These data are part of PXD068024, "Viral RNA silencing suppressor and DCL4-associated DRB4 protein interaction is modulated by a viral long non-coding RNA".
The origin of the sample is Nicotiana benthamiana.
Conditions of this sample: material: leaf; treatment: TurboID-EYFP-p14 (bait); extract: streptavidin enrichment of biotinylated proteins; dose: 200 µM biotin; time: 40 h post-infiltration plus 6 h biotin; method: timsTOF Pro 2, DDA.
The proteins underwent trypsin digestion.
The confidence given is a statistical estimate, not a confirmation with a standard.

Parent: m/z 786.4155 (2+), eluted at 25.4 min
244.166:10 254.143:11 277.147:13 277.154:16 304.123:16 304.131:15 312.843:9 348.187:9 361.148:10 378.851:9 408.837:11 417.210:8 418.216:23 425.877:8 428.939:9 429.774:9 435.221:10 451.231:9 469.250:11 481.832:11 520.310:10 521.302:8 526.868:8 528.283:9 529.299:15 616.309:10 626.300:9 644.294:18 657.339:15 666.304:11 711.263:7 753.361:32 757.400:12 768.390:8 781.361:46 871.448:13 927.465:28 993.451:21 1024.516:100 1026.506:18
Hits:
* LYASIPGNVEFHPK: 99%
Modified residues: none
Chemical formula: C74H110N18O20
Precursor error: +1.3 ppm
Bonds covered: 8 of 13
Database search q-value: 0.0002
Measured neutral mass: 1570.816 Da
Assignments:
mz,ion
244.166,y2
277.154,b2
348.187,b3
417.210,b4-H2O
435.221,b4
528.283,y4
657.339,y5
927.465,y8
1024.516,y9
1026.506,b10-H2O